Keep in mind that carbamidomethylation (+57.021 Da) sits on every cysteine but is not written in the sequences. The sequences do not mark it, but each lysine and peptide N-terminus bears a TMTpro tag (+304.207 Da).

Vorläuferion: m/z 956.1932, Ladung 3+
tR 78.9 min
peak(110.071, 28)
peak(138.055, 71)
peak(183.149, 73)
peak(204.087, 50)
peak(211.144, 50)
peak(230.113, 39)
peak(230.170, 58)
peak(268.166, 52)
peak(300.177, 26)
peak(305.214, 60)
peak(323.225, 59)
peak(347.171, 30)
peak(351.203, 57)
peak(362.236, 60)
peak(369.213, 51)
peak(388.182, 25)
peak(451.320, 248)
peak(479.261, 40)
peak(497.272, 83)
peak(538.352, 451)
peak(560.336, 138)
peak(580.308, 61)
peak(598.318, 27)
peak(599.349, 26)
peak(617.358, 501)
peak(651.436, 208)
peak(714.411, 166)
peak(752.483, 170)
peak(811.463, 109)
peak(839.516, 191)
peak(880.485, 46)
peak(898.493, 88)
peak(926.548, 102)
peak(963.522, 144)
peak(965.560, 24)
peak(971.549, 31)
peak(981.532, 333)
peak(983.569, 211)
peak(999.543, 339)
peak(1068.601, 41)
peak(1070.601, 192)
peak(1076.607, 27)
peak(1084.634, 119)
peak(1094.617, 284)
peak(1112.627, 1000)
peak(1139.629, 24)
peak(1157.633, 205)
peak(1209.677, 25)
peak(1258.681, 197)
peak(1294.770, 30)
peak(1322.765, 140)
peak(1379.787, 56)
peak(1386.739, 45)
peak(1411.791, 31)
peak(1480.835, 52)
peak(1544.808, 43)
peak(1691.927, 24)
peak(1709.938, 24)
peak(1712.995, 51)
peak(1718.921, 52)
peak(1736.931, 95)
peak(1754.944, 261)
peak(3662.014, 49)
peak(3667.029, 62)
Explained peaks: 451.320 y1 +K, 538.352 y2 +S, 651.436 y3 +L, 752.483 y4 +T, 839.516 y5 +S, 926.548 y6 +S, 983.569 y7 +G, 1070.601 y8 +S, 1157.633 y9 +S, 1258.681 y10 +T, 1386.739 y11 +Q, 1544.808 y13 +GT, 1754.944 y15 +PL, 362.236 b1 +G, 560.336 b3 +PT, 617.358 b4 +G, 714.411 b5 +P, 811.463 b6 +P, 898.493 b7 +S, 999.543 b8 +T, 1112.627 b9 +L, 1209.677 b10 +P, 1322.765 b11 +L, 1379.787 b12 +G, 1480.835 b13 +T, 1709.938 b15 +QT, 965.560 y7-18, 1139.629 y9-18, 1736.931 y15-18, 599.349 b4-18, 880.485 b7-18, 981.532 b8-18, 1094.617 b9-18, 1691.927 b15-18, 971.549 a8, 1084.634 a9, 1294.770 a11, 183.149 int. LP-28, 211.144 int. LP, 230.113 int. TQ, 268.166 int. PLG, 369.213 int. PLGT, 388.182 int. GTQT, 497.272 int. PLGTQ, 598.318 int. PLGTQT, 305.214 cleaved tag
Potential peptides: {"GPTGPPSTLPLGTQTSSGSSTLSK": "99%"}
Mods: only the fixed ones | Chemical formula: C111[13C]14H210N28[15N]4O43 | Theoretical neutral mass: 2865.5581 Da | Error: -0.1 ppm | Intensity explained: 88%

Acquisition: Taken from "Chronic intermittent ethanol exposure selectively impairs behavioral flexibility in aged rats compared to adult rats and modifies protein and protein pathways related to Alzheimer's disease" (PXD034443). Organism of origin: Rattus norvegicus. Experimental condition: material: hippocampus; time: young adult (8 weeks old at start); tmt mix: ethanol gavage and water gavage rats; fraction: 9. Digestion protease: trypsin. Note that the instrument was Q Exactive HF.